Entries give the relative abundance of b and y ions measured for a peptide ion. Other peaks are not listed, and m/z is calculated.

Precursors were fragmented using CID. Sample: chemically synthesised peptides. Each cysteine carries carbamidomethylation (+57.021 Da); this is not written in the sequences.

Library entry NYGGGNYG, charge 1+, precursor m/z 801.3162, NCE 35
[
278.114 (5) b(2)
335.135 (4) b(3)
353.146 (2) y(3)
392.156 (7) b(4)
410.167 (2) y(4)
449.178 (35) b(5)
467.188 (7) y(5)
524.210 (49) y(6)
563.221 (30) b(6)
687.273 (23) y(7)
726.284 (100) b(7)
]

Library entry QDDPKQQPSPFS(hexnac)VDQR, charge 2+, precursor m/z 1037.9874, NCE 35
[
303.178 (5) y(2)
858.931 (100) y(13)++
916.445 (8) y(14)++
937.437 (8) b(8)
1235.590 (5) y(9)
1772.797 (3) b(14)
]

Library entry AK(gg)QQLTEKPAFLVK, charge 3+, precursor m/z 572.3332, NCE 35
[
246.181 (4) y(2)
253.670 (11) y(4)++
314.182 (18) b(2)
337.715 (7) y(6)++
342.195 (2) b(5)++
359.265 (3) y(3)
392.719 (2) b(6)++
401.763 (8) y(7)++
442.241 (12) b(3)
457.241 (4) b(7)++
466.284 (2) y(8)++
506.334 (3) y(4)
516.808 (17) y(9)++
521.288 (3) b(8)++
577.371 (1) y(5)
637.379 (28) y(11)++
674.424 (55) y(6)
678.867 (9) b(11)++
683.383 (19) b(5)
701.409 (100) y(12)++
735.409 (16) b(12)++
784.431 (13) b(6)
802.519 (13) y(7)
822.478 (7) y(13)++
913.474 (10) b(7)
931.561 (5) y(8)
1032.609 (6) y(9)
1041.569 (2) b(8)
1145.693 (1) y(10)
]

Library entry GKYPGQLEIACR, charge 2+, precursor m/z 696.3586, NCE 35
[
335.150 (1) y(2)
349.187 (19) b(3)
406.187 (5) y(3)
519.271 (6) y(4)
522.269 (14) y(9)++
603.800 (62) y(10)++
631.320 (2) b(6)
648.313 (7) y(5)
744.404 (2) b(7)
761.397 (7) y(6)
873.446 (3) b(8)
889.456 (3) y(7)
946.477 (5) y(8)
986.531 (2) b(9)
1043.530 (100) y(9)
1057.568 (1) b(10)
1206.594 (13) y(10)
1217.598 (1) b(11)
]

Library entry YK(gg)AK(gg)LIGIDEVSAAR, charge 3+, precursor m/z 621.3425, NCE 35
[
246.156 (4) y(2)
316.672 (1) y(6)++
317.193 (11) y(3)
360.195 (2) b(4)++
374.185 (2) y(7)++
404.225 (53) y(4)
406.208 (22) b(2)
416.737 (11) b(5)++
430.727 (7) y(8)++
459.238 (42) y(9)++
473.279 (46) b(6)++
477.246 (13) b(3)
501.790 (22) b(7)++
503.294 (42) y(5)
515.780 (17) y(10)++
558.332 (66) b(8)++
632.336 (35) y(6)
680.367 (31) b(10)++
693.391 (11) y(12)++
719.383 (16) b(4)
728.910 (30) y(13)++
729.901 (43) b(11)++
747.363 (100) y(7)
773.417 (19) b(12)++
808.936 (8) b(13)++
832.468 (28) b(5)
844.454 (9) b(14)++
849.979 (3) y(14)++
860.447 (20) y(8)
917.469 (71) y(9)
945.552 (24) b(6)
1002.573 (8) b(7)
1030.553 (7) y(10)
1115.657 (4) b(8)
1143.637 (2) y(11)
]

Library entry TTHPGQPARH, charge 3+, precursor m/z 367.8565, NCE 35
[
156.077 (7) y(1)
156.593 (5) y(2)++
203.103 (18) b(2)
240.638 (92) y(4)++
247.622 (7) b(5)++
304.667 (8) y(5)++
312.178 (63) y(2)
333.178 (11) y(6)++
340.162 (31) b(3)
360.177 (7) b(7)++
381.704 (81) y(7)++
383.215 (15) y(3)
395.696 (3) b(8)++
437.214 (10) b(4)
450.233 (87) y(8)++
473.746 (13) b(9)++
480.268 (100) y(4)
494.236 (11) b(5)
500.757 (5) y(9)++
608.326 (1) y(5)
622.294 (25) b(6)
665.348 (5) y(6)
]

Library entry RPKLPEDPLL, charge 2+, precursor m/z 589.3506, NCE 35
[
245.186 (4) y(2)
254.161 (12) b(2)
342.239 (51) y(3)
361.221 (2) b(6)++
382.256 (3) b(3)
418.735 (9) b(7)++
457.266 (4) y(4)
467.261 (7) b(8)++
495.340 (18) b(4)
511.300 (3) y(9)++
523.803 (100) b(9)++
683.361 (14) y(6)
721.436 (9) b(6)
796.445 (3) y(7)
836.462 (100) b(7)
924.540 (8) y(8)
933.515 (1) b(8)
1021.593 (2) y(9)
]

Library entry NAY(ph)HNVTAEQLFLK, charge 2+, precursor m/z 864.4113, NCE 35
[
260.197 (3) y(2)
407.265 (18) y(3)
429.117 (9) b(3)
440.671 (2) b(7)++
475.271 (5) y(8)++
476.190 (5) b(8)++
520.349 (12) y(4)
524.805 (3) y(9)++
540.711 (6) b(9)++
566.176 (18) b(4)
581.827 (3) y(10)++
604.740 (24) b(10)++
648.408 (23) y(5)
650.356 (35) y(11)++
661.282 (30) b(11)++
680.219 (33) b(5)
734.816 (22) b(12)++
771.871 (100) y(12)++
777.451 (30) y(6)
779.287 (74) b(6)
791.359 (25) b(13)++
807.390 (40) y(13)++
848.488 (77) y(7)
880.335 (10) b(7)
949.535 (88) y(8)
951.372 (25) b(8)
1048.604 (39) y(9)
1080.415 (27) b(9)
1162.647 (52) y(10)
1208.473 (23) b(10)
1299.706 (37) y(11)
1321.557 (27) b(11)
1468.626 (16) b(12)
1581.710 (19) b(13)
]

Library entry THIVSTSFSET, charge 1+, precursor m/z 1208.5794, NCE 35
[
352.198 (8) b(3)
451.266 (15) b(4)
538.298 (10) b(5)
639.346 (14) b(6)
726.378 (15) b(7)
758.320 (4) y(7)
857.389 (8) y(8)
873.446 (48) b(8)
960.479 (37) b(9)
970.473 (10) y(9)
1089.521 (100) b(10)
1107.532 (5) y(10)
]